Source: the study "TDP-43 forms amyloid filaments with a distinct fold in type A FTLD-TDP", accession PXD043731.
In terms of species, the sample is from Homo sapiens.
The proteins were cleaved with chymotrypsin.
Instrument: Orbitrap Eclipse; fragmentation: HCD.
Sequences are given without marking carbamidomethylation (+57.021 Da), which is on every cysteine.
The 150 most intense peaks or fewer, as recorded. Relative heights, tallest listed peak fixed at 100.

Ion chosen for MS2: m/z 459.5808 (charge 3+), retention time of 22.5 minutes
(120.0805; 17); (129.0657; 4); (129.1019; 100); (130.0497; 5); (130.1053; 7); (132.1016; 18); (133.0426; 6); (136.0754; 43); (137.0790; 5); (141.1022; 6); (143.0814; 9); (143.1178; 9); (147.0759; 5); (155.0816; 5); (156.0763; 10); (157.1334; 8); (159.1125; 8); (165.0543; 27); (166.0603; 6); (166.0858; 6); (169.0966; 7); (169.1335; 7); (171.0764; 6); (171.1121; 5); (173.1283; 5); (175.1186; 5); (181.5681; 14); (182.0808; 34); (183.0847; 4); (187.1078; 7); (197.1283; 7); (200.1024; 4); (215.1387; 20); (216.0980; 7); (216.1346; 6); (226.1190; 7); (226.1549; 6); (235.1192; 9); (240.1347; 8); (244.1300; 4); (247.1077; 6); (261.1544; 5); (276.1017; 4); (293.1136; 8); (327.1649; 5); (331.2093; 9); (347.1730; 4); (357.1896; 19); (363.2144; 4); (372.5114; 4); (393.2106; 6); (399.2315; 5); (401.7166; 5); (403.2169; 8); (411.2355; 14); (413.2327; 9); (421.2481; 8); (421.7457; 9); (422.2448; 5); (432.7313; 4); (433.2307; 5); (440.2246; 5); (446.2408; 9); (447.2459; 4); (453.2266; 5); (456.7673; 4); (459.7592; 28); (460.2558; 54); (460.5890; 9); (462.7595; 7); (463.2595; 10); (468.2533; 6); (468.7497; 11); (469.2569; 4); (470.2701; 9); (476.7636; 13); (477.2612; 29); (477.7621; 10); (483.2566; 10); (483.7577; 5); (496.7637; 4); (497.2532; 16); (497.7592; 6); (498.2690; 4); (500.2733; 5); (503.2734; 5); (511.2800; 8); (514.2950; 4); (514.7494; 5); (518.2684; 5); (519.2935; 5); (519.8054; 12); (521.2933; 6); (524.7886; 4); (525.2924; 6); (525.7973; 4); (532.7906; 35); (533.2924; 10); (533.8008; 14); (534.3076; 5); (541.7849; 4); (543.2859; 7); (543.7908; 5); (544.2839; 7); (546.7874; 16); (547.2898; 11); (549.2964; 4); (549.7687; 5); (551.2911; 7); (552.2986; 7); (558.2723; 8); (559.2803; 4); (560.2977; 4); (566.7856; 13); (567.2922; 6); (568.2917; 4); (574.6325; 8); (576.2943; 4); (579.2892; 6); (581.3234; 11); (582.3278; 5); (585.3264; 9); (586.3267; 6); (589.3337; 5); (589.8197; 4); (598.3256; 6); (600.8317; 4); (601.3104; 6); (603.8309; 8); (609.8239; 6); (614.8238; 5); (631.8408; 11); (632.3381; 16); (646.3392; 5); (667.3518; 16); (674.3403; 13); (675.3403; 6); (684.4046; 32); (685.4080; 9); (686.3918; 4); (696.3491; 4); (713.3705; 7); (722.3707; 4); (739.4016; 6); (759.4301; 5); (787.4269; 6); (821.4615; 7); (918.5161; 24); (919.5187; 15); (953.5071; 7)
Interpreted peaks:
* 132.10 = y(1)
* 216.10 = b(2)
* 347.17 = b(6)^2+
* 411.24 = y(7)^2+
* 581.32 = y(10)^2+
* 631.84 = y(11)^2+
* 632.34 = y(11)^2+ isotope
* 684.40 = y(6)
* 685.41 = y(6) isotope
* 821.46 = y(7)
* 918.52 = y(8)
* 919.52 = y(8) isotope
Best match: NTDKPHPRGEIL - 0.90
Modifications: none
Elemental formula: C59H97N19O19
Calculated monoisotopic mass: 1375.7208 Da
Error: -0.2 ppm
Explained intensity: 12%
Cleavages seen: 6 of 11
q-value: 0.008
Protein: Fatty acid CoA ligase Acsl3 (ACSL3, O95573)
Organism: Homo sapiens
Stretches of unproven order: D3-K4, P7-I11